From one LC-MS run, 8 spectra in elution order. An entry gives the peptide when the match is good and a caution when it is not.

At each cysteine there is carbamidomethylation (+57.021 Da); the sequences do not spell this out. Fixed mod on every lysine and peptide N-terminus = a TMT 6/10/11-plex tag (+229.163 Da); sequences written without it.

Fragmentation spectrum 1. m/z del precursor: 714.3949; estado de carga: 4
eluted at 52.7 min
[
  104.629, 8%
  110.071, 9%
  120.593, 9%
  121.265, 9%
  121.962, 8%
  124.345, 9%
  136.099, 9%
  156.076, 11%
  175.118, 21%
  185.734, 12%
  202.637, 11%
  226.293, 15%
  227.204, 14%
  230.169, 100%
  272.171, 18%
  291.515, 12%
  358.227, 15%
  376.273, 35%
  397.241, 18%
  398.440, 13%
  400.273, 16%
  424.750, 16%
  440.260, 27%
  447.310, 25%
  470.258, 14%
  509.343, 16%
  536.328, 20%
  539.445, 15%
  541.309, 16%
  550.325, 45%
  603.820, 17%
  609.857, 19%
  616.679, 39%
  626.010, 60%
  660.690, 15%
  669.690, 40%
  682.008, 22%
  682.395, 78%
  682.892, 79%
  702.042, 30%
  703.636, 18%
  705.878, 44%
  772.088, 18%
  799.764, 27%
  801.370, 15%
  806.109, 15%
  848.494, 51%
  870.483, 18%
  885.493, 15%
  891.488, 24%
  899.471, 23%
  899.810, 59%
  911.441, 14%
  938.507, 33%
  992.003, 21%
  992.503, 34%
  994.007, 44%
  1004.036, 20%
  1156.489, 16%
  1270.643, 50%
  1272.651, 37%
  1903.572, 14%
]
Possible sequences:
  ETGKEEAGKEEMPPLTPPAR (0.70)
Observed mass: 2853.550 Da
Labelled peaks: 175.118 = y1; 230.169 = tag ion; 424.750 = y8^2; 440.260 = y4; 541.309 = y5; 626.010 = b11^3; 669.690 = b12^3; 702.042 = b13^3; 772.088 = b15^3; 848.494 = y8; 938.507 = b11^2; 1004.036 = b12^2

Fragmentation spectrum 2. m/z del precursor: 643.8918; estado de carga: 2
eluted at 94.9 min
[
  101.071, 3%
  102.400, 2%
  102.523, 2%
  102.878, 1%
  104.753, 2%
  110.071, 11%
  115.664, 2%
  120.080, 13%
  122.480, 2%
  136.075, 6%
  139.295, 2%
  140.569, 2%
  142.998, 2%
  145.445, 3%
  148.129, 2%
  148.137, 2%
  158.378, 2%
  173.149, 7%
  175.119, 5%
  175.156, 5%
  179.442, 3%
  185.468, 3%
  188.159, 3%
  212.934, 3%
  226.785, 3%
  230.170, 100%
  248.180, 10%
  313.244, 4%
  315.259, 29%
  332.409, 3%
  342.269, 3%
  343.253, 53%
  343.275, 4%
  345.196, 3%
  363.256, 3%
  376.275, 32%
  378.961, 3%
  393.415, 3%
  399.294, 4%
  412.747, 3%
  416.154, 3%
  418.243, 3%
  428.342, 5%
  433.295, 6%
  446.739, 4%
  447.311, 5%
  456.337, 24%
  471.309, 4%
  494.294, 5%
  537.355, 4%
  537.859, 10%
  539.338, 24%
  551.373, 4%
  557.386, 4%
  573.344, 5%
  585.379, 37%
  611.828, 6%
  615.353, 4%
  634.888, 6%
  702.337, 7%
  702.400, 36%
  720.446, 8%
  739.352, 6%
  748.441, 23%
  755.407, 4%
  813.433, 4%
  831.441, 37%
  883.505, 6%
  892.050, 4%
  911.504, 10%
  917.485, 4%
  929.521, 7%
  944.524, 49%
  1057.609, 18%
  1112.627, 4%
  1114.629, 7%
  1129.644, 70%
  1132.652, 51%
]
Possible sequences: not identified
Observed mass: 1285.769 Da

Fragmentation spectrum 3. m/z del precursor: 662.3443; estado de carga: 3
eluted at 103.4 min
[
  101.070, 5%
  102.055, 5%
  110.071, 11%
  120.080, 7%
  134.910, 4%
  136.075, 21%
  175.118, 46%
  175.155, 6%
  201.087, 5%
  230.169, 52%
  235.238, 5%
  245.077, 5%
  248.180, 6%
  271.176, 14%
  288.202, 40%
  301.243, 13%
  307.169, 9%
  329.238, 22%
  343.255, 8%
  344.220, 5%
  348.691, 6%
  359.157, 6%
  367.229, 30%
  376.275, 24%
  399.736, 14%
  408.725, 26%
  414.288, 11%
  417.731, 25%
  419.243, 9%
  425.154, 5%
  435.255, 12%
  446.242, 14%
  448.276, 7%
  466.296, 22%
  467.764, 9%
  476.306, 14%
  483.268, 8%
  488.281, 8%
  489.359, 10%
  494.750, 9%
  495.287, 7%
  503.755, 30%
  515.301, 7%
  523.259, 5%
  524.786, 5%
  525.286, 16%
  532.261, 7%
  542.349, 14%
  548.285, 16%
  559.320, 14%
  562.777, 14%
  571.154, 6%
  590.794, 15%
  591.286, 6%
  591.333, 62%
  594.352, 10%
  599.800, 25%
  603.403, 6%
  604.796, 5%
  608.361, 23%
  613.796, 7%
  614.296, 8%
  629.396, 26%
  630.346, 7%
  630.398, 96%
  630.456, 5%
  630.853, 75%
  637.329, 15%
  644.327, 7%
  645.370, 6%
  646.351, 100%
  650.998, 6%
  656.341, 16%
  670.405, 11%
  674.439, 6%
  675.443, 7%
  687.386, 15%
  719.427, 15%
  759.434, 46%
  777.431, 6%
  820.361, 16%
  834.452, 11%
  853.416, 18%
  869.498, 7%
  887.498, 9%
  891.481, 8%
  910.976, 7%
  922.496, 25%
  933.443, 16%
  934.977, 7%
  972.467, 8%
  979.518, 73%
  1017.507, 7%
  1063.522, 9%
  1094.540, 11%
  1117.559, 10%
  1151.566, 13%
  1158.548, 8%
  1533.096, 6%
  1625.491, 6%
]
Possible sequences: not identified
Observed mass: 1984.011 Da

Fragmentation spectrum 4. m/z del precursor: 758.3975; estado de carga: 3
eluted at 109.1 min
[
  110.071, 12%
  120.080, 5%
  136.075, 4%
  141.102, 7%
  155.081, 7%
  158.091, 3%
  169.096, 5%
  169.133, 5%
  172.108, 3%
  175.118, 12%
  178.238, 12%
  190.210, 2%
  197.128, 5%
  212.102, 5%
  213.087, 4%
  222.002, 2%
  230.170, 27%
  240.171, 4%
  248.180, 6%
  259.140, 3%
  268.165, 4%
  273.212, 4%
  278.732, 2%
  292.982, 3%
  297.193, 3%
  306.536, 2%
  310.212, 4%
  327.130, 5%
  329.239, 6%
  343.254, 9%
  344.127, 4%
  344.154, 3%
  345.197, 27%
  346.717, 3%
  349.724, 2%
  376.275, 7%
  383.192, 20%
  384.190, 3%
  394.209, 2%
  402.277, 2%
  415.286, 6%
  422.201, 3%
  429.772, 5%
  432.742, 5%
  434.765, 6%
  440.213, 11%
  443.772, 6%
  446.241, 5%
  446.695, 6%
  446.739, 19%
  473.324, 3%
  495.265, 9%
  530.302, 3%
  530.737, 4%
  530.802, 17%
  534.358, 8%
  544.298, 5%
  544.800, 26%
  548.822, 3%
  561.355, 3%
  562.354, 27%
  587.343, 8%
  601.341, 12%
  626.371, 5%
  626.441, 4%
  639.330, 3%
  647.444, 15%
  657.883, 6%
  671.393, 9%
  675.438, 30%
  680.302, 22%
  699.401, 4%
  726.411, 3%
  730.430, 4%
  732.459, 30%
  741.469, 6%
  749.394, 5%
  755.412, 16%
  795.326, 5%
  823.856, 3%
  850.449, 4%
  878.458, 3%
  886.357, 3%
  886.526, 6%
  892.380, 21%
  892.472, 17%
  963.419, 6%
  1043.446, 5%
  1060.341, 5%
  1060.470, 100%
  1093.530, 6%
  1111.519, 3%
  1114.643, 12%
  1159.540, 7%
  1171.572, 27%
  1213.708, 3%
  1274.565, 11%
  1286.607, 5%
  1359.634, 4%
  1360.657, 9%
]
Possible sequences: unidentified
Observed mass: 2272.171 Da

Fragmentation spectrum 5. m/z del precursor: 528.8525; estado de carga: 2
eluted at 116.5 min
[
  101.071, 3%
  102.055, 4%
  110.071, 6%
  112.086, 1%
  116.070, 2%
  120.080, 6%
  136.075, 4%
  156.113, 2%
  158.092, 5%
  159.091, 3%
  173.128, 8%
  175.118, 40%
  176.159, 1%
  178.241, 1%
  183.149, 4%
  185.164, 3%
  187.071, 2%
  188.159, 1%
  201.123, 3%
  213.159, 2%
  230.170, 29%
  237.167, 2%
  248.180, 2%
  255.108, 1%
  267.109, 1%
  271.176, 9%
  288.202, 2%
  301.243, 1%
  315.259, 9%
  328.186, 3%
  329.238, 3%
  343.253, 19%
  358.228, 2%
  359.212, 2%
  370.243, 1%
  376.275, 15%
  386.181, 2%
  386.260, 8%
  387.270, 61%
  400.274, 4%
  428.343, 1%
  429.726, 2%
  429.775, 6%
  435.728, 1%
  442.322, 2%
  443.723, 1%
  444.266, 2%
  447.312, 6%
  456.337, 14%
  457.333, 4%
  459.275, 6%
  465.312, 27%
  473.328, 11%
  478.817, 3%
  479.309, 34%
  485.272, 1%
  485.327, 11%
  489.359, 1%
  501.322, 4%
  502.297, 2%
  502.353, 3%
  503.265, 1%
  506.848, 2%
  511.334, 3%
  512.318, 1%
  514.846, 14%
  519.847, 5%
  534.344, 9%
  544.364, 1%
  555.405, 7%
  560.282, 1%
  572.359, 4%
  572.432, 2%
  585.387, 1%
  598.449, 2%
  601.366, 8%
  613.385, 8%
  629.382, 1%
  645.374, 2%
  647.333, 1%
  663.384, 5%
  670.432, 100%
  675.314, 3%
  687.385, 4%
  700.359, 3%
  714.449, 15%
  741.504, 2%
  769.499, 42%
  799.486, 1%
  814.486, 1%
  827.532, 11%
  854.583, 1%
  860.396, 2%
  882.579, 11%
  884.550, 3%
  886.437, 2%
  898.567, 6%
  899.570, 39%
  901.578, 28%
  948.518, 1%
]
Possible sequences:
  LIVDVIR (0.85)
Elemental formula: C46[13C]4H90N11[15N]O12
Calculated mass: 1055.6906 Da
Mass error: -0.1 ppm
Observed mass: 1055.690 Da
Labelled peaks: 112.086 = imm R-17; 158.092 = y1-17; 175.118 = y1; 185.164 = internal IV-28; 213.159 = internal IV; 230.170 = tag ion; 271.176 = y2-17; 288.202 = y2; 315.259 = a1; 328.186 = internal IVD; 343.253 = b1; 370.243 = y3-17; 387.270 = y3; 428.343 = a2; 456.337 = b2; 485.272 = y4-17; 502.297 = y4; 519.847 = prec-18^2; 555.405 = b3; 601.366 = y5; 670.432 = b4; 714.449 = y6; 741.504 = a5; 769.499 = b5; 854.583 = a6; 882.579 = b6

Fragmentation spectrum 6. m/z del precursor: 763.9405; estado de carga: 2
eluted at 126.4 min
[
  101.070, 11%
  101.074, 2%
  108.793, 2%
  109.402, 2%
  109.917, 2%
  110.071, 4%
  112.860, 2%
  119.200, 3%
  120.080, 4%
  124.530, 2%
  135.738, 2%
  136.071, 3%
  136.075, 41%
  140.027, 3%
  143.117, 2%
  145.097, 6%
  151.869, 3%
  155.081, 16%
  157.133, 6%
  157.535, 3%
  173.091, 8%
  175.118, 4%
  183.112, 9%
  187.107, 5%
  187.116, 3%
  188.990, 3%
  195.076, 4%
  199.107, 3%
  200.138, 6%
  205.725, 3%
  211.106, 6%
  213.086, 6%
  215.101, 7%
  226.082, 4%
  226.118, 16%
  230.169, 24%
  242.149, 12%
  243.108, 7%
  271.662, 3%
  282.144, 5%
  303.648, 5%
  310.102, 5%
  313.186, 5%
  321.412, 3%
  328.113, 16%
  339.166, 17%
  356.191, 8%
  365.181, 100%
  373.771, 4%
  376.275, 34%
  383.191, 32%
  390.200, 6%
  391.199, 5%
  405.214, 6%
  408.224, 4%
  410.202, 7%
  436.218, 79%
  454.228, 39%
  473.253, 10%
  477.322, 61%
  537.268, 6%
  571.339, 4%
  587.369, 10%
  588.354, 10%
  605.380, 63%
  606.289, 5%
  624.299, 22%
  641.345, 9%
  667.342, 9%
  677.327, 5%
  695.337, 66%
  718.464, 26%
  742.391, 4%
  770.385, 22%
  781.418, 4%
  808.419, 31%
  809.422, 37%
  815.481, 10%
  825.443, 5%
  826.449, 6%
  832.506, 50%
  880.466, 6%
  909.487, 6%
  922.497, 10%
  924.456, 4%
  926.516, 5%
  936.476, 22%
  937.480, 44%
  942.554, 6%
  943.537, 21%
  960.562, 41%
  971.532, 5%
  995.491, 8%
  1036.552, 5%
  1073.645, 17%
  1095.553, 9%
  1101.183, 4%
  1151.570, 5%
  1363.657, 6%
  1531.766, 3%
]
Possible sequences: no peptide assigned
Observed mass: 1525.866 Da
A peptide near this m/z would explain some peaks: ENPAEPGAVTGSATVTAFWR, charge 3, m/z 764.06; its peaks: 175.118 = y1; 473.253 = b2; 641.345 = b4; 770.385 = b5; 880.466 = y7; 924.456 = b7; 1095.553 = y10

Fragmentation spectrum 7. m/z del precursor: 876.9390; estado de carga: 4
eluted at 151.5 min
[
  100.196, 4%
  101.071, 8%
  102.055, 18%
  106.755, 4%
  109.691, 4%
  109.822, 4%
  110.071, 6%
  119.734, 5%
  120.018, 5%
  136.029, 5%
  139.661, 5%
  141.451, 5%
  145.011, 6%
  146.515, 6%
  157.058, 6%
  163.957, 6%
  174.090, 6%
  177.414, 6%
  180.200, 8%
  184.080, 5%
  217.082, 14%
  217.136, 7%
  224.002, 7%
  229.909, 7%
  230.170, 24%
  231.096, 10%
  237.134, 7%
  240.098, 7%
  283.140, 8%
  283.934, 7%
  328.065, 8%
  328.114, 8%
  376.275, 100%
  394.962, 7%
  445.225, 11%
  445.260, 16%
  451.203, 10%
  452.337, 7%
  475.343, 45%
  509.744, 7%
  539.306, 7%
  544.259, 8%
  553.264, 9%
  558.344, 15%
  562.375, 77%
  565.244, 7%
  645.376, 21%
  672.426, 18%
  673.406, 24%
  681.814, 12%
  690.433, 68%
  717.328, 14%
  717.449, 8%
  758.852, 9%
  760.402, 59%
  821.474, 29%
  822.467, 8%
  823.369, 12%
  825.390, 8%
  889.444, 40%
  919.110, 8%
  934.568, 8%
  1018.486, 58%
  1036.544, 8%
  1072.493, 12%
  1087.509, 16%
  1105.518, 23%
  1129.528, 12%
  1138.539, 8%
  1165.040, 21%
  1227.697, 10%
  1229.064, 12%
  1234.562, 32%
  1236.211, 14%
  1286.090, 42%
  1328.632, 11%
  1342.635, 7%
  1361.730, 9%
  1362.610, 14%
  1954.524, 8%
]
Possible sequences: unidentified
Observed mass: 3503.727 Da

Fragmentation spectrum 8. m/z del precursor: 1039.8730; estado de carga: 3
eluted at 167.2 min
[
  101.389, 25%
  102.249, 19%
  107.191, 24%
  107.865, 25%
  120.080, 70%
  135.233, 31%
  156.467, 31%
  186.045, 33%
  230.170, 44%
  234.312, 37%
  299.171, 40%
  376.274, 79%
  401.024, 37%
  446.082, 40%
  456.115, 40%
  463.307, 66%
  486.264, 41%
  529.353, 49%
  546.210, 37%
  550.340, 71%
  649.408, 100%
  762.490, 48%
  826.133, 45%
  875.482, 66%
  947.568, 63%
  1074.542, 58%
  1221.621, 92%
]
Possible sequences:
  TVVLSDDDFLGEFECTLGQIVSSK (0.90)
Elemental formula: C132[13C]8H223N29[15N]2O46S
Calculated mass: 3116.5993 Da
Mass error: -0.7 ppm
Observed mass: 3116.597 Da
Labelled peaks: 120.080 = imm F; 230.170 = tag ion; 299.171 = internal LGQ; 376.274 = y1; 463.307 = y2; 529.353 = b3; 550.340 = y3; 649.408 = y4; 762.490 = y5; 947.568 = y7; 1074.542 = b8; 1221.621 = b9

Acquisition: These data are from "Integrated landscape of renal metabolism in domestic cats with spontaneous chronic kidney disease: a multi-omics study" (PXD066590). Taxon: Felis catus. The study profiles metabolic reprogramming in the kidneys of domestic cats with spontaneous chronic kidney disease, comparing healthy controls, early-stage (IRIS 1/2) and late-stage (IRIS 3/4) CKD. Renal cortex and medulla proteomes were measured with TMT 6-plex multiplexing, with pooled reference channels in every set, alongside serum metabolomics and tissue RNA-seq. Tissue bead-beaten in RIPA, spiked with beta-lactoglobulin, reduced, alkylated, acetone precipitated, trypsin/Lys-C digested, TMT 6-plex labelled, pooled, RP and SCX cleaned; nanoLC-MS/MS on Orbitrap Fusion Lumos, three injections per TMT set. Sample conditions: material: kidney cortex. Proteins were proteolysed with trypsin. The data come from Orbitrap Fusion Lumos.